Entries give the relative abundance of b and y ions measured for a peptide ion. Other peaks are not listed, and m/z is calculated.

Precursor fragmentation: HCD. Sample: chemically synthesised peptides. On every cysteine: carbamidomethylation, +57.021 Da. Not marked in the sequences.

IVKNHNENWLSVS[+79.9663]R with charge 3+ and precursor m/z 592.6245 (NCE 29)
175.12	34	y1
213.16	67	b2
353.70	20	b6++
418.22	31	b7++
475.25	44	b8++
528.22	29	y4
568.29	100	b9++
624.83	47	b10++
641.30	24	y5
835.44	18	b7
949.48	34	b8
1135.56	12	b9

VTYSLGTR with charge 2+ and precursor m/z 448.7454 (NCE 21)
201.12	38	b2
276.17	1	y2
333.19	15	y3
348.69	12	y6++
399.21	5	y7++
446.27	11	y4
451.22	2	b4
533.30	30	y5
564.30	1	b5
696.37	100	y6
797.42	28	y7

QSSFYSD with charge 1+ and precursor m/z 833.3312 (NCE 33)
216.10	100	b2
221.08	40	y2
303.13	74	b3
384.14	35	y3
450.20	26	b4
613.26	11	b5

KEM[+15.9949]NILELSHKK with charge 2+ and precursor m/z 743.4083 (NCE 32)
147.11	23	y1
258.14	38	b2
275.21	53	y2
412.27	35	y3
499.30	33	y4
606.31	12	b10++
612.38	33	y5
632.31	18	b5
670.36	100	b11++
679.36	30	y11++
741.43	35	y6
854.51	78	y7
874.43	8	b7
967.59	18	y8
987.52	15	b8
1074.55	23	b9
1081.64	25	y9
1211.61	20	b10

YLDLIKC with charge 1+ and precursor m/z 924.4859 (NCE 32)
179.05	4	y1
277.15	14	b2
307.14	43	y2
392.18	100	b3
420.23	10	y3
505.27	36	b4
533.31	4	y4
618.35	5	b5
648.34	3	y5

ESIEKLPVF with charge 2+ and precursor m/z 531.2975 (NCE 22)
166.09	100	y1
217.08	9	b2
265.15	6	y2
330.17	2	b3
362.21	26	y3
399.22	13	b7++
423.26	12	y7++
448.76	10	b8++
459.21	3	b4
466.78	2	y8++
475.29	7	y4
587.30	2	b5
603.39	17	y5
700.39	12	b6
732.43	28	y6
797.44	3	b7
845.51	15	y7
896.51	35	b8
932.55	3	y8

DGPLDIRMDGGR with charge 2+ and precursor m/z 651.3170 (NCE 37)
173.06	1	b2
175.12	15	y1
270.11	10	b3
289.16	54	y3
346.17	2	y6++
383.19	4	b4
402.71	100	y7++
404.19	4	y4
460.22	3	y8++
498.22	2	b5
535.23	11	y5
565.29	4	y10++
593.80	94	y11++
767.40	1	b7
898.45	14	b8
1013.47	10	b9
1127.52	1	b11

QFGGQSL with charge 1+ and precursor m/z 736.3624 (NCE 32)
132.10	11	y1
219.13	23	y2
276.13	31	b2
333.16	24	b3
390.18	100	b4
518.24	22	b5
605.27	13	b6

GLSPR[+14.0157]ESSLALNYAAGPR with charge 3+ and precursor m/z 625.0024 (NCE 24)
171.11	9	b2
258.14	6	b3
272.17	5	y2
317.67	5	y6++
329.19	36	y3
374.69	9	y7++
400.23	54	y4
414.71	3	b8++
431.23	14	y8++
466.75	4	y9++
471.27	90	y5
506.77	53	b10++
563.32	27	b11++
620.34	33	b12++
634.33	64	y6
701.87	36	b13++
737.39	13	b14++
741.39	3	b7
748.37	100	y7
772.91	5	b15++
801.42	1	b16++
808.43	15	y15++
828.42	16	b8
851.95	28	y16++
861.46	37	y8
932.49	17	y9
941.51	22	b9
1012.54	61	b10
1125.63	17	b11
1239.67	9	b12

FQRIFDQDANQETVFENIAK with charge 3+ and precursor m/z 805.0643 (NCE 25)
147.11	8	y1
218.15	20	y2
276.13	7	b2
331.23	6	y3
404.21	2	b6++
432.24	11	b3
445.28	17	y4
461.26	1	y8++
468.24	4	b7++
525.75	27	b8++
545.32	15	b4
561.27	15	b9++
574.32	22	y5
589.81	6	y10++
618.29	26	b10++
646.83	10	y11++
682.32	48	b11++
692.39	24	b5
721.39	96	y6
746.84	31	b12++
797.37	11	b13++
803.89	2	y14++
807.41	22	b6
820.46	48	y7
846.90	4	b14++
861.40	1	y15++
921.50	100	y8
934.94	1	y16++
935.47	17	b7
984.96	2	b16++
1041.98	2	b17++
1050.55	67	y9
1069.53	3	y18++
1098.52	2	b18++
1121.54	39	b9
1178.61	21	y10
1235.58	25	b10
1292.65	12	y11
1363.64	6	b11
1478.71	1	y13
1492.68	3	b12
1692.80	1	b14

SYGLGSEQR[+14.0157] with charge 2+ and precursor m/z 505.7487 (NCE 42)
189.13	58	y1
251.10	70	b2
308.12	47	b3
317.19	55	y2
446.24	8	y3
533.27	19	y4
590.29	100	y5
703.37	17	y6
760.39	82	y7

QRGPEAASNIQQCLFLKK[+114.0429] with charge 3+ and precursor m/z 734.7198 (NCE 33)
261.16	39	y1
285.17	7	b2
320.16	10	b6++
342.19	3	b3
355.68	15	b7++
389.25	76	y2
399.20	10	b8++
456.22	18	b9++
461.76	3	y6++
502.33	39	y3
512.76	22	b10++
568.28	29	b5
576.79	4	b11++
639.32	26	b6
640.82	4	b12++
649.40	34	y4
710.36	34	b7
762.49	23	y5
797.39	24	b8
911.43	100	b9
922.52	32	y6
1024.52	37	b10
1050.58	25	y7
1152.58	19	b11
1178.64	13	y8
1280.63	5	b12